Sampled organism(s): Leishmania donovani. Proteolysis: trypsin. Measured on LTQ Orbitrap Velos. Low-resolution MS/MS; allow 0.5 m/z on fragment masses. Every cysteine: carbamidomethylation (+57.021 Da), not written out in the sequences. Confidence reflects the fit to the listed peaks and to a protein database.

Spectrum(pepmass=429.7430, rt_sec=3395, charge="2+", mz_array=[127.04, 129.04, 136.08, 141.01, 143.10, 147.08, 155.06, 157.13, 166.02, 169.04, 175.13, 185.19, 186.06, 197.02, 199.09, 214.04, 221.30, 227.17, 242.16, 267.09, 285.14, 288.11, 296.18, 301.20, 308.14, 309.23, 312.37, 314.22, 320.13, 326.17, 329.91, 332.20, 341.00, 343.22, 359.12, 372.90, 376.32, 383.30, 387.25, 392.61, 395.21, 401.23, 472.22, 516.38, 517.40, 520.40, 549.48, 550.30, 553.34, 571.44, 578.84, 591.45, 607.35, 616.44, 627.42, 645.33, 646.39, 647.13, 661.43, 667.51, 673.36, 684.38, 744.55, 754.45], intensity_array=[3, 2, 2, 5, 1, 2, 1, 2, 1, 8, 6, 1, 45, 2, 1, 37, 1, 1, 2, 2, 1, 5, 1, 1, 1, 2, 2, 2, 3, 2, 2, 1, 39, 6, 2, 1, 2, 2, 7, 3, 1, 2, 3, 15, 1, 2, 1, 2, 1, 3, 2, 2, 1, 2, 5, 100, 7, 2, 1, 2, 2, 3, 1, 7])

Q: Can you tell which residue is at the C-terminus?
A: Arginine, R.

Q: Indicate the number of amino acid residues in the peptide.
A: Peptide length = 7 residues.

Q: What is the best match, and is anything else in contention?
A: NVEEVLR (0.99)

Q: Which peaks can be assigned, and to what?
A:
  175.13 y1
  186.06 a2
  197.02 b2-NH3
  214.04 b2
  288.11 y2
  326.17 b3-NH3
  343.22 b3
  387.25 y3
  472.22 b4
  516.38 y4
  517.40 y4 isotope
  627.42 y5-H2O
  645.33 y5
  646.39 y5 isotope
  684.38 b6

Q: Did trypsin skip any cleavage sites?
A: No, none.